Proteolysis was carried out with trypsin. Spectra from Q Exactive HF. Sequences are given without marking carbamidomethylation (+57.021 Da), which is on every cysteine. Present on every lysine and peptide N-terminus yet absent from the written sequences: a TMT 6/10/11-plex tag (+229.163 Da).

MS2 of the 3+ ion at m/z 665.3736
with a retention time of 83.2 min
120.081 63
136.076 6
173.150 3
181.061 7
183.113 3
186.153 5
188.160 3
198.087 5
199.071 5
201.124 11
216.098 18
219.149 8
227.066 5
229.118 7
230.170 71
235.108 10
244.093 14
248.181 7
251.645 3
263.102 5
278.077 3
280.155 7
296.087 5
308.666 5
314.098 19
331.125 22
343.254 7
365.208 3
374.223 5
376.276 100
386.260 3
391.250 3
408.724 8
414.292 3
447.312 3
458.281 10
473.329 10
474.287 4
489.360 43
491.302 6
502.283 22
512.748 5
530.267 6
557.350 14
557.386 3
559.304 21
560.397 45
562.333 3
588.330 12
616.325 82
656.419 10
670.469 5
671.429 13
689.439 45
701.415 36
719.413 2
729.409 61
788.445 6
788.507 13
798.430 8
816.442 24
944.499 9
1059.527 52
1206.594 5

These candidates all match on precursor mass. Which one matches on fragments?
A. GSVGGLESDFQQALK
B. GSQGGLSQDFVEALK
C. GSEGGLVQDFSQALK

B fits best.

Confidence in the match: firm
Peak assignments: 120.081 is imm(F) | 183.113 is LS-H2O internal | 198.087 is SQ-H2O internal | 201.124 is LS internal | 216.098 is SQ internal | 229.118 is VE internal | 230.170 is whole tag | 235.108 is DF-CO internal | 244.093 is QD internal | 263.102 is DF internal | 331.125 is SQD internal | 374.223 is b2 | 376.276 is y1 | 474.287 is a3 | 489.360 is y2 | 502.283 is b3 | 559.304 is b4 | 560.397 is y3 | 588.330 is a5 | 616.325 is b5 | 671.429 is y4-H2O | 689.439 is y4 | 701.415 is a6 | 729.409 is b6 | 788.445 is a7 | 788.507 is y5 | 798.430 is b7-H2O | 816.442 is b7 | 944.499 is b8 | 1059.527 is b9 | 1206.594 is b10